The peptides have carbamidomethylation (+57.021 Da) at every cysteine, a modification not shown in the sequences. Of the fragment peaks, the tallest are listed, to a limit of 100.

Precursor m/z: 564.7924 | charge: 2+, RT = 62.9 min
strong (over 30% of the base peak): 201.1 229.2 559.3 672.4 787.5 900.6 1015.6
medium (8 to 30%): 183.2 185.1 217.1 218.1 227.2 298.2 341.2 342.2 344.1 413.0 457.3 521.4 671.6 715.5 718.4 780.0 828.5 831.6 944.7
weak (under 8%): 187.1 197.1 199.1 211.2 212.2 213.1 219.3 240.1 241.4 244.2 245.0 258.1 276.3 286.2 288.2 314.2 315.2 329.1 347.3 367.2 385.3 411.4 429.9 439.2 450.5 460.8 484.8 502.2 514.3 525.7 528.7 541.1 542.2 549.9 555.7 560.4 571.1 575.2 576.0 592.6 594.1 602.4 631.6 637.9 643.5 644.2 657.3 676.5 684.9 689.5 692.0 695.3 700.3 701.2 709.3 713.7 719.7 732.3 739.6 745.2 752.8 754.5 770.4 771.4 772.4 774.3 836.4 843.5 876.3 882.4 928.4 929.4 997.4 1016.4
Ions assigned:
347.3: y3
559.3: y5
672.4: y6
787.5: y7
900.6: y8
1015.6: y9
229.2: b2
342.2: b3
457.3: b4
770.4: y7-NH3
211.2: b2-H2O
201.1: a2
314.2: a3
560.4: y5 isotope
1016.4: y9 isotope
Assignment: LDLDIPDEAK (99%)
PTMs: none
Chemical formula: C49H81N11O19
Theoretical neutral mass: 1127.5710 Da
Share of listed intensity explained: 46%
Bonds covered: 6 of 9
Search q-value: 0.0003
From protein: DLG associated protein 5 (Dlgap5, A0A0R4J0G7)
Organism: Mus musculus

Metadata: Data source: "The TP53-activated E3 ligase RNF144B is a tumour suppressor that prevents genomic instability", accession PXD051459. Material from Mus musculus was analysed. Cleaved with trypsin. Fragmentation: HCD; instrument: Orbitrap Eclipse. Fragment masses are of low resolution, good to about 0.5 m/z.